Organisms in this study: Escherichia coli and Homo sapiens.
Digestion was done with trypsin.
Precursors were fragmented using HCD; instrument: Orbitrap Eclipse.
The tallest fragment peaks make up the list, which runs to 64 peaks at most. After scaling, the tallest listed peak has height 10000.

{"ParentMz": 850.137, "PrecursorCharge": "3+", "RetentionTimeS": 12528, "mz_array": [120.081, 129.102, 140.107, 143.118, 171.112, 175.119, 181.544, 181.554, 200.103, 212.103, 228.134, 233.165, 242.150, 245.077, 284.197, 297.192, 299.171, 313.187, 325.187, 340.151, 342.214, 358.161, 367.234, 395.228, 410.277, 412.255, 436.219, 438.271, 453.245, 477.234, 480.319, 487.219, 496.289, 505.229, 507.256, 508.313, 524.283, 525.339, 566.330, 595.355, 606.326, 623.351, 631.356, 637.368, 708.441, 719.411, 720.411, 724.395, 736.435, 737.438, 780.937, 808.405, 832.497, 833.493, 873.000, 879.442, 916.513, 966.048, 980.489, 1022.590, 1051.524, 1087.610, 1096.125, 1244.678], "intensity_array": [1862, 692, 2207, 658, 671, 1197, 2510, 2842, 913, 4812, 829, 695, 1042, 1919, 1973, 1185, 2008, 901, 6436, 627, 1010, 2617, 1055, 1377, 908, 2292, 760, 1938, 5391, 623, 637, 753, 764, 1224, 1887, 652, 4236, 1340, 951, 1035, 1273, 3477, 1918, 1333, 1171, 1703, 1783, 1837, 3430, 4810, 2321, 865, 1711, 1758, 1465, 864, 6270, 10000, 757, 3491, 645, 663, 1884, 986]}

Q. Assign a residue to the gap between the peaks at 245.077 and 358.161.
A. The match is leucine or isoleucine (L/I): gap 113.084, residue mass 113.084.

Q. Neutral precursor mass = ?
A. The calculation (m/z − 1.00728) × 3 returns 2547.389 Da.

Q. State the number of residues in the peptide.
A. Length: 20 residues.

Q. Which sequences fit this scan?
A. EDLFIVSK(+56.03)LWPTFFERPLVR
Confidence: probable

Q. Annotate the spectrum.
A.
120.08  imm. F
175.12  y1
245.08  b2
340.15  b3-H2O
358.16  b3
477.23  a4
487.22  b4-H2O
496.29  internal ERPL
505.23  b4
631.36  y10²⁺
724.40  y11²⁺
780.94  y12²⁺
873.00  y13²⁺
916.51  y14²⁺
966.05  y15²⁺
1022.59  y16²⁺
1087.61  y17-NH3²⁺
1096.13  y17²⁺
1244.68  y10-NH3

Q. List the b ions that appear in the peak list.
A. b2, b3 and b4.

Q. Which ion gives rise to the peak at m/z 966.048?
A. m/z 966.048 is identified as y15²⁺, representing the last 15 residues (VSKLWPTFFERPLVR), charge 2+.